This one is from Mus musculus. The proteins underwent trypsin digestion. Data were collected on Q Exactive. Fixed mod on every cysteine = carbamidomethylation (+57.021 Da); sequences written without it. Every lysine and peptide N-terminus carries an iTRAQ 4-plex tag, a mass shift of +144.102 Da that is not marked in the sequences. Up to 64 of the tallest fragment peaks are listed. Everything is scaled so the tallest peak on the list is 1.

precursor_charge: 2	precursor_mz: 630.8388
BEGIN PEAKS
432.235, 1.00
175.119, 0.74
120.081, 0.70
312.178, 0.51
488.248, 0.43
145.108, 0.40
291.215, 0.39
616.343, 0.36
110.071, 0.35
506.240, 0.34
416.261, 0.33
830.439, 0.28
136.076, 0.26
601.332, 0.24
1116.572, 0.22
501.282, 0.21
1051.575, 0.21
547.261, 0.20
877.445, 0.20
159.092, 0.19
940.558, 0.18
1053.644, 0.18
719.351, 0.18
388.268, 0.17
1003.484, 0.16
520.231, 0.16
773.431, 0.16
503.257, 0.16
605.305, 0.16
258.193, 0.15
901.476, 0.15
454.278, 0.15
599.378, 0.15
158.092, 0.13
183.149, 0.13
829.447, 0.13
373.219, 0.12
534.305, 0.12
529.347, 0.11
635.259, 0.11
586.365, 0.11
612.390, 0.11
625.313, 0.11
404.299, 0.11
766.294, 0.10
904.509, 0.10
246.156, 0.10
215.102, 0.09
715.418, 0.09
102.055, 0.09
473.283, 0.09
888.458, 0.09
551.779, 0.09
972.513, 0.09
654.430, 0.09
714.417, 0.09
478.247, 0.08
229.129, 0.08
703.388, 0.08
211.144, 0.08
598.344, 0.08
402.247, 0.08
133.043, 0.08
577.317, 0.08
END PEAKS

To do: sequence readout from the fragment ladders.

The neutral mass of the precursor (m/z 630.8388, 2+) is 1259.663 Da.

The y ladder begins at 19.018 (water plus a proton) and is read from the C-terminus:
y1 175.119: +156.101 = R
y2 246.156: +71.037 = A
y3 432.235: +186.079 = W
y4 547.261: +115.026 = tentatively D
y6 773.431: +226.170 = tentatively L/I + L/I
y7 888.458: +115.027 = D
y8 1003.484: +115.026 = D
Spacing between the final y ion and MH+: 257.19 = L/I with the terminal +144.10

From a start of one proton (1.007), the b ions read from the N-terminal end:
b1 258.193: +257.186 = L/I with the terminal +144.10
b2 373.219: +115.026 = D
b3 488.248: +115.029 = D
b4 601.332: +113.084 = L/I
b5 714.417: +113.085 = L/I
b6 829.447: +115.030 = tentatively D
The whole peptide (MH+ - H2O) lies 413.21 above the last b ion, matching a gap of unknown composition

Reading, N- to C-terminus: LDDLL{115.030}WAR (unresolved stretches are given as masses). Leu and Ile weigh the same, so both are written L.

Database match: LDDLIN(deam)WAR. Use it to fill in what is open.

115.030 = N(deam) (calculated 115.027)
Its calculated mass is 1259.663 Da, and the precursor gives 1259.663.

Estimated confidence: almost certain, 99%
Fragment ions: 145.108: cleaved tag, 158.092: y1-17, 159.092: imm(W), 175.119: y1, 229.129: y2-17, 246.156: y2, 258.193: b1, 373.219: b2, 432.235: y3, 488.248: b3, 547.261: y4, 601.332: b4, 714.417: b5, 773.431: y6, 829.447: b6, 888.458: y7, 1003.484: y8